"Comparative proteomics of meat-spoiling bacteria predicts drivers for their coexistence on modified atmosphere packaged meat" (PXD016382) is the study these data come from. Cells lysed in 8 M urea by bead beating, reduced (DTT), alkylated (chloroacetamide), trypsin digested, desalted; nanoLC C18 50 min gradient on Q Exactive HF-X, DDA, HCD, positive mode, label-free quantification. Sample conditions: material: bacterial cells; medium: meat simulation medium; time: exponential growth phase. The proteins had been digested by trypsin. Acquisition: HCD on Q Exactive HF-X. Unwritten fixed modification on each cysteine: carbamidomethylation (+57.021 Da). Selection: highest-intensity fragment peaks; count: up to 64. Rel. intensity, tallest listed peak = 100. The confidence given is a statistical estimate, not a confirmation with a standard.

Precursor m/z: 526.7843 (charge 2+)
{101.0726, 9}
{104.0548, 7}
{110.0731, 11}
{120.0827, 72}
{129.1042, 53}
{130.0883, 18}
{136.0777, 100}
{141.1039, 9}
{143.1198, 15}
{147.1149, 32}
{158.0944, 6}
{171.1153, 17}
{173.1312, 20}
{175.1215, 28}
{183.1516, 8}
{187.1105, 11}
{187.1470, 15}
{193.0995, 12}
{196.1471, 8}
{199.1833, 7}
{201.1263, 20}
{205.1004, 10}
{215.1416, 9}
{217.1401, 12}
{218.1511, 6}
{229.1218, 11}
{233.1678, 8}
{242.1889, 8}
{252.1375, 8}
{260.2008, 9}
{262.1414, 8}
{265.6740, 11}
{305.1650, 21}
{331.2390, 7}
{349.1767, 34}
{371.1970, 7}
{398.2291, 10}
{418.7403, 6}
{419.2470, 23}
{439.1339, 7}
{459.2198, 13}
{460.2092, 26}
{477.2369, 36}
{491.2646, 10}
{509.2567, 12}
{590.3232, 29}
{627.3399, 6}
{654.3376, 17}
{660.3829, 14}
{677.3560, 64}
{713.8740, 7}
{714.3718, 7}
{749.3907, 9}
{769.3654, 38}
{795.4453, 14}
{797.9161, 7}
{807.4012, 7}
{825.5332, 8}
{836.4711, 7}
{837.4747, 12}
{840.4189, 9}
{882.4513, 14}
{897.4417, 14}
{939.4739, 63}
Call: IGIDYCLAK, probability 99%
Mods: only the fixed ones | Calculated monoisotopic mass: 1051.5372 Da | Precursor error: +16.0 ppm | Share of listed intensity explained: 36% | Residues the ladder does not order: Y5-C6
Matched peaks:
y1: 147.1149
y2: 218.1511
y3: 331.2390
y5: 654.3376
y6: 769.3654
y7: 882.4513
y8: 939.4739
b2: 171.1153
y1-H2O: 129.1042
y1-NH3: 130.0883
y2-NH3: 201.1263
a2: 143.1198
internal DYC: 439.1339
immonium Y: 136.0777